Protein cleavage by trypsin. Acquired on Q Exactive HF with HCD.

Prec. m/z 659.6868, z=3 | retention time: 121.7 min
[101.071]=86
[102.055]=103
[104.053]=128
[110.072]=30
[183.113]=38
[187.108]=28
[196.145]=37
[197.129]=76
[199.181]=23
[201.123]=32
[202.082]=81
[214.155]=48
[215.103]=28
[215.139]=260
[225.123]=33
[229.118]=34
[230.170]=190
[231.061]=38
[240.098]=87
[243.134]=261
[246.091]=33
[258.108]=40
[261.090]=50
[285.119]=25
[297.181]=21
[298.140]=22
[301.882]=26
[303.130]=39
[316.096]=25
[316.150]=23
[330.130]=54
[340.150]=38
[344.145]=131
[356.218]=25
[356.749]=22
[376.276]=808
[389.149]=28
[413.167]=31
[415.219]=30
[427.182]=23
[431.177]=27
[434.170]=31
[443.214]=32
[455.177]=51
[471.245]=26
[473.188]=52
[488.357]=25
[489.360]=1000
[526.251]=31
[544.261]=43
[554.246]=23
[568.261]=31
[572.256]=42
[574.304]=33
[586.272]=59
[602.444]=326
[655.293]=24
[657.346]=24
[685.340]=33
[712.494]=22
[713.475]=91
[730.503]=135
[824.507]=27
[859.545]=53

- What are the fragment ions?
  376.276 [y1]; 489.360 [y2]; 602.444 [y3]; 730.503 [y4]; 859.545 [y5]; 243.134 [b2]; 356.218 [b3]; 471.245 [b4]; 586.272 [b5]; 685.340 [b6]; 712.494 [y4-H2O]; 713.475 [y4-NH3]; 225.123 [b2-H2O]; 568.261 [b5-H2O]; 215.139 [a2]; 657.346 [a6]; 183.113 [int. VT-H2O]; 187.108 [int. DV-CO]; 201.123 [int. VT]; 202.082 [int. SN]; 215.103 [int. DV]; 229.118 [int. LD]; 231.061 [int. DD]; 240.098 [int. EQ-H2O]; 246.091 [int. NM]; 258.108 [int. EQ]; 261.090 [int. ME]; 285.119 [int. TSN-H2O]; 298.140 [int. DVT-H2O]; 303.130 [int. TSN]; 316.150 [int. DVT]; 330.130 [int. DDV]; 344.145 [int. LDD]; 389.149 [int. MEQ]; 431.177 [int. DDVT]; 434.170 [int. TSNM]; 443.214 [int. LDDV]; 473.188 [int. ELDD]; 101.071 [imm. Q]; 102.055 [imm. E]; 104.053 [imm. M]; 230.170 [tag ion]

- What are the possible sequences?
  LELDDVTSNMEQIIK(tmt)
ID confidence: 99%
Could also be: none close

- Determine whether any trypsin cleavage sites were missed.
  No missed cleavages.

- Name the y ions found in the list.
  y1, y2, y3, y4 and y5.

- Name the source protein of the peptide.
  Myosin-6 (Myh6, Q02566), residues 1228 to 1242 (other genes whose proteins hold it: 1).